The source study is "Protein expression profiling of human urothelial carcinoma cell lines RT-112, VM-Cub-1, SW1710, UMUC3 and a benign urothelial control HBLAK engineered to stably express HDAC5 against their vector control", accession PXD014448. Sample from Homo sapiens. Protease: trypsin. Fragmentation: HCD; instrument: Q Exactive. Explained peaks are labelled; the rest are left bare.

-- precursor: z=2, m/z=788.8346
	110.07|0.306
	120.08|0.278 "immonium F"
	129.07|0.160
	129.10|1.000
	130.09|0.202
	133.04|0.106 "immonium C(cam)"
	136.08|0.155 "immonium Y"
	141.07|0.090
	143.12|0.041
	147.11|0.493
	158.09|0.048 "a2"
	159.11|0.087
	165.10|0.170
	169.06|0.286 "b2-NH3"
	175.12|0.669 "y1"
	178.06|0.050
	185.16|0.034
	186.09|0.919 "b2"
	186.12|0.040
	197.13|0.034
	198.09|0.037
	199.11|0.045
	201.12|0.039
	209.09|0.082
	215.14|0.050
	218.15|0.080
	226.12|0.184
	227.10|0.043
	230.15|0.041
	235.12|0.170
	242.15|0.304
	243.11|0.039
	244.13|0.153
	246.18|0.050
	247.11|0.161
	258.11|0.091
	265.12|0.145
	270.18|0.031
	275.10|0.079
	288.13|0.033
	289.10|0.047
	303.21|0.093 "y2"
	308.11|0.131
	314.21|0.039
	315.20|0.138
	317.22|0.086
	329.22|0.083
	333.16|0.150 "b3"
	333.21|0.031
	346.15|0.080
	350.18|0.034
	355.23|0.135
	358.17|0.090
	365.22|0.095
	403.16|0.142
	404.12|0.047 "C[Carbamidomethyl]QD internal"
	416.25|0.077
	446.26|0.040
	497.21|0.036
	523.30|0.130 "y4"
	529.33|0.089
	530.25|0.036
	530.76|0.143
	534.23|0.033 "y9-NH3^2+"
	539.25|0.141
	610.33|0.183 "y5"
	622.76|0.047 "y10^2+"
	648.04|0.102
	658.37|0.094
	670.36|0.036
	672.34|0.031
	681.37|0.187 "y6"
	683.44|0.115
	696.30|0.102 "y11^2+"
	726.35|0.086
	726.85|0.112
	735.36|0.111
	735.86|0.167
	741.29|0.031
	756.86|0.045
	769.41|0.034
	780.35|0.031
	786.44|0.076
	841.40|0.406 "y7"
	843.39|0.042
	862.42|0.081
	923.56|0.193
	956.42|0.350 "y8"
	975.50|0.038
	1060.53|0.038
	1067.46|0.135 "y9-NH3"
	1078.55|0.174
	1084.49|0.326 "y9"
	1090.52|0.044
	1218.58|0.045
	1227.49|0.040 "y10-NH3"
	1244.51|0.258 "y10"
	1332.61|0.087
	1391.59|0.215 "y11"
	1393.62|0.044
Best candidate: GQFC[Carbamidomethyl]QDC[Carbamidomethyl]ASGYKR
Probability correct: 0.99
Mods: carbamidomethylation on C4 and carbamidomethylation on C7; Chemical formula: C64H97N21O22S2; Precursor mass error: -0.8 ppm; Intensity explained: 39%; Backbone bonds with an ion: 10 of 12; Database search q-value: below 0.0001; Protein: Laminin subunit gamma-2 (LAMC2, Q13753); Position in protein: 390-402; Species: Homo sapiens; Precursor neutral mass: 1575.655 Da